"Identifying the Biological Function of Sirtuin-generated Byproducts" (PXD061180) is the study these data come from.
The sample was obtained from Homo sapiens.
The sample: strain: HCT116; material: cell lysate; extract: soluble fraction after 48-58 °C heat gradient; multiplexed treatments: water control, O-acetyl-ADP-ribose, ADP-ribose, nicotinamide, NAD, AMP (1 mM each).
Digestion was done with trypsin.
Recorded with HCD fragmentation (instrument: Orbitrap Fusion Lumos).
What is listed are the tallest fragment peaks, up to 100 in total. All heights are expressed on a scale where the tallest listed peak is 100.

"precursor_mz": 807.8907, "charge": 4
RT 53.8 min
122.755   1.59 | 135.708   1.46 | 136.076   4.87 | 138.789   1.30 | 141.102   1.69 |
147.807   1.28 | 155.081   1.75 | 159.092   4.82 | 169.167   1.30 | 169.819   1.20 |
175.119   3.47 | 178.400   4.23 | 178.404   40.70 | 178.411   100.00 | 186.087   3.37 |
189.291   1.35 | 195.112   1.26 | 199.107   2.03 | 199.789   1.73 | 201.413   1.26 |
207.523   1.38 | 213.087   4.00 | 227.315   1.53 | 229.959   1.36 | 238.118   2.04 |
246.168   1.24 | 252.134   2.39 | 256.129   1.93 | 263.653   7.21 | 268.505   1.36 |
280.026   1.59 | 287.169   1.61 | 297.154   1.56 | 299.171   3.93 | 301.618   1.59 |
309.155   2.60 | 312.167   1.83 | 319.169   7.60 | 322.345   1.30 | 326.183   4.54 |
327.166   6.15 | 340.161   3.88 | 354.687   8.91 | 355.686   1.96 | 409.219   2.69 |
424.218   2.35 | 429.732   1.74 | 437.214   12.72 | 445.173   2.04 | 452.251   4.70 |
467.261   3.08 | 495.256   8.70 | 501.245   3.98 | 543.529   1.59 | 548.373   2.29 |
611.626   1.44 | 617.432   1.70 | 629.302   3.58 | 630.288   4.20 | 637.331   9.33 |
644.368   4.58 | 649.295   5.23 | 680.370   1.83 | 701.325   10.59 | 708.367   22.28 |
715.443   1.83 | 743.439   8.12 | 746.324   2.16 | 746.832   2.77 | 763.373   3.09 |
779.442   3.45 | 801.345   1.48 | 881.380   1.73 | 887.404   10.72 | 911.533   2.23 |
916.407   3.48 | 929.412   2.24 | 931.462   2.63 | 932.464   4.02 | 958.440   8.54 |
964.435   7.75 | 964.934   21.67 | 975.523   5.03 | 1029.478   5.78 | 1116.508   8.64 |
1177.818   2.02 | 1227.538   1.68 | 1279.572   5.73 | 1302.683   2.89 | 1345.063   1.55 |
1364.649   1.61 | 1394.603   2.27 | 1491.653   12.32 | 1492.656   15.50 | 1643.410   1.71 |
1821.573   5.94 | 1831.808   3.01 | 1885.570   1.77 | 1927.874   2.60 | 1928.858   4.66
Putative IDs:
1. (+304.21)-M(+15.99)GQAVPAPTGAPPGGQPDYSAAWAEYYR	confident, 99%
Theoretical neutral mass: 3227.5307 Da
Mass error: +0.9 ppm
Matched intensity: 41%
Organism: Homo sapiens
Observed mass: 3227.534 Da
Explained peaks: 136.076 -> Y immonium, 159.092 -> W immonium, 175.119 -> y1, 238.118 -> int. PTG-18, 252.134 -> int. PPG, 256.129 -> int. PTG, 299.171 -> int. QAV, 309.155 -> int. PPGG, 327.166 -> int. APTG, 340.161 -> int. PGGQ, 424.218 -> int. PAPTG, 437.214 -> int. PPGGQ, 452.251 -> b1, 495.256 -> int. PAPTGA, 501.245 -> y3, 630.288 -> y4, 637.331 -> b3, 644.368 -> b4-64, 680.370 -> a4, 701.325 -> y5, 708.367 -> b4, 743.439 -> b5-64, 746.324 -> y12^2, 746.832 -> y12^2+i, 887.404 -> y6, 958.440 -> y7, 964.435 -> y17^2, 975.523 -> b7, 1029.478 -> y8, 1116.508 -> y9, 1279.572 -> y10, 1394.603 -> y11, 1491.653 -> y12, 1492.656 -> y12+i, 1927.874 -> y17